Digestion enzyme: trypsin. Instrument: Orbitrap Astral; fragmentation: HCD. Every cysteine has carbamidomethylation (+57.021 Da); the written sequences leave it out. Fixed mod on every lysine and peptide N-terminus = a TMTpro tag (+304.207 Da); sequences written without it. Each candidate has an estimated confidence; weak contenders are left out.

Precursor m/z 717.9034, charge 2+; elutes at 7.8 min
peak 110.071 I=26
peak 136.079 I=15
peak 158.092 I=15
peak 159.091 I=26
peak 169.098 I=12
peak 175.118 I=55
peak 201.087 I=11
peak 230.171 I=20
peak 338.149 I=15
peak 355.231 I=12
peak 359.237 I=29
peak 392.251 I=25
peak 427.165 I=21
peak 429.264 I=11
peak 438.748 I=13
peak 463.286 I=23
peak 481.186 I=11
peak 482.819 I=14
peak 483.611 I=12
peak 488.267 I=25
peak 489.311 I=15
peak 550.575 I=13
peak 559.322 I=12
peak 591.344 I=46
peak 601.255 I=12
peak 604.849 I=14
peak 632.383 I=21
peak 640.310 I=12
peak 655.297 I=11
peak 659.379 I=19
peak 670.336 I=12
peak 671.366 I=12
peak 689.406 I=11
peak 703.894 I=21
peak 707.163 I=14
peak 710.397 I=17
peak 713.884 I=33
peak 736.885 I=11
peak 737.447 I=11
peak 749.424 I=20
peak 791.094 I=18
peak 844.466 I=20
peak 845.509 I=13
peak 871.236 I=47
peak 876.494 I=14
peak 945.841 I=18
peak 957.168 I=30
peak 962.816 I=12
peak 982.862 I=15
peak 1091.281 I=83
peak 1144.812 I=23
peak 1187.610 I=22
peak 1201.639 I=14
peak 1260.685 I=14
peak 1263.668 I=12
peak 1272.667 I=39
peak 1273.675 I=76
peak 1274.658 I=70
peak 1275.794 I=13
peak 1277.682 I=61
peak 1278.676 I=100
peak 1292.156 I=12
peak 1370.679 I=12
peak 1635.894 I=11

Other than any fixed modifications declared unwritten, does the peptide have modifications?
None.

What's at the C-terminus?
Arginine [R].

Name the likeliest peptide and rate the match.
SAQWVAEALR
Conf.: 0.98

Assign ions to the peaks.
158.092 → y_1-NH3
159.091 → Imm-W
175.118 → y_1
359.237 → y_3
392.251 → b_1
463.286 → b_2
559.322 → y_5
591.344 → b_3
844.466 → y_7
876.494 → b_5
1260.685 → b_9

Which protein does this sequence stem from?
3-mercaptopyruvate sulfurtransferase (MPST, P25325), residues 12 to 21.

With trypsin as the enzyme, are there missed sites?
None present.

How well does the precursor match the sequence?
The calculated m/z is 717.9049, so the error is -2.0 ppm.